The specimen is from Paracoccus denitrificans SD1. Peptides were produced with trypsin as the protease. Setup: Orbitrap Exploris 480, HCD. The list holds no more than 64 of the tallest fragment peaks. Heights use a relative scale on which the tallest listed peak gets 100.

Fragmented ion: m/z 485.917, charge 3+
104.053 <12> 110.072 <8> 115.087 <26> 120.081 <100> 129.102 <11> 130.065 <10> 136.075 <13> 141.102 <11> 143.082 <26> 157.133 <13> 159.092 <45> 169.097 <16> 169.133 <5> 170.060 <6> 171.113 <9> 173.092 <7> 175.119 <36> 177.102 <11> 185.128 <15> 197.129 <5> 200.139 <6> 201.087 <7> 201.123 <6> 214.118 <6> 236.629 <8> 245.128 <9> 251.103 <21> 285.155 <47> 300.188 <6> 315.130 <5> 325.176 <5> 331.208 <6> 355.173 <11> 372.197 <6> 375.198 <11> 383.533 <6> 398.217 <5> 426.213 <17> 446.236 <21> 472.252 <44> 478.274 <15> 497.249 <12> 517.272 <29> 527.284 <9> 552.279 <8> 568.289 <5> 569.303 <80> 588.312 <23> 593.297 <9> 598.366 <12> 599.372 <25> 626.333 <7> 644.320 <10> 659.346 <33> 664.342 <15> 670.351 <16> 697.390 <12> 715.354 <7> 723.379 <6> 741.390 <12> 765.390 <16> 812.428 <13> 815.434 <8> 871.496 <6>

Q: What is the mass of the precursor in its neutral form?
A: 1454.729 Da, i.e. (m/z − 1.00728) × 3.

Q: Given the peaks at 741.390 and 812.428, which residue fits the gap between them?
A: For a gap of 71.038, the match is alanine (A), with residue mass 71.037.

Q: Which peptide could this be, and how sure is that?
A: AAFPAWAATPPAER
Probability correct: 0.99
Runners-up: nothing close

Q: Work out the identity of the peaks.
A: a2 115.087; immonium F 120.081; internal-PA-CO 141.102; b2 143.082; immonium W 159.092; internal-PA 169.097; internal-AT 173.092; y1 175.119; internal-AE 201.087; y4++ 236.629; internal-FP 245.128; y5++ 285.155; y3 375.198; internal-PAWA 426.213; y4 472.252; internal-PAWAA 497.249; y5-NH3 552.279; y5 569.303; b6 644.320; y6 670.351; b7 715.354; y7-H2O 723.379; y7 741.390; y8 812.428
Likely also present: DYAENVTADFGVR [z=3] - y3 331.208; y4 478.274; y6 664.342; y7 765.390